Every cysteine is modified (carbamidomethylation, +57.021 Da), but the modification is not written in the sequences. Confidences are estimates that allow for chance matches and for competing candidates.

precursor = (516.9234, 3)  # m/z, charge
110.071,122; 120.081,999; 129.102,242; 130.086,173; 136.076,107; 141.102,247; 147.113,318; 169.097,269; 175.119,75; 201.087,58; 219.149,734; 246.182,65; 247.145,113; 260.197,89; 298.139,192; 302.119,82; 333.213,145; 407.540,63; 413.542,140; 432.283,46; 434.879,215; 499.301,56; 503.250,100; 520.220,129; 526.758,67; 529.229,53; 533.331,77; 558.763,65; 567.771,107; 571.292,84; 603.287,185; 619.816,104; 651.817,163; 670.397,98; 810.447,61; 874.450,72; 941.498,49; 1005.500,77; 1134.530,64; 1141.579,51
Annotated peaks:
* 147.113 = y1+ +K
* 246.182 = y2+ +V
* 333.213 = y3+ +S
* 432.283 = y4+ +V
* 533.331 = y5+ +T
* 670.397 = y6+ +H
* 874.450 = y8+ +GM(ox)
* 1005.500 = y9+ +M
* 503.250 = y9++
* 1134.530 = y10+ +E
* 567.771 = y10++
* 603.287 = y11++ +A
* 651.817 = y12++ +P
* 434.879 = y12+++
* 247.145 = b2+ +FV
* 129.102 = y1-H2O+
* 130.086 = y1-NH3+
* 810.447 = y8-CH4SO+
* 558.763 = y10-H2O++
* 571.292 = y11-CH4SO++
* 619.816 = y12-CH4SO++
* 219.149 = a2+
* 141.102 = PA-CO internal
* 169.097 = PA internal
* 201.087 = AE internal
* 298.139 = PAE internal
* 110.071 = immonium H
* 120.081 = immonium F
First choice: FVPAEMGM(ox)HTVSVK (0.95)
Mods: oxidation on M8; Theoretical neutral mass: 1547.7476 Da; From protein: Filamin-A (Flna, Q8BTM8); Taxon: Mus musculus; Residues the ladder does not order: F1-V2, G7-M8

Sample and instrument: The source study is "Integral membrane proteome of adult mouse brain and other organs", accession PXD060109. Organism of origin: Mus musculus. Sample conditions: genotype: wild type; material: spleen; extract: integral membrane fraction (carbonate-extracted); time: adult. Protein cleavage by trypsin.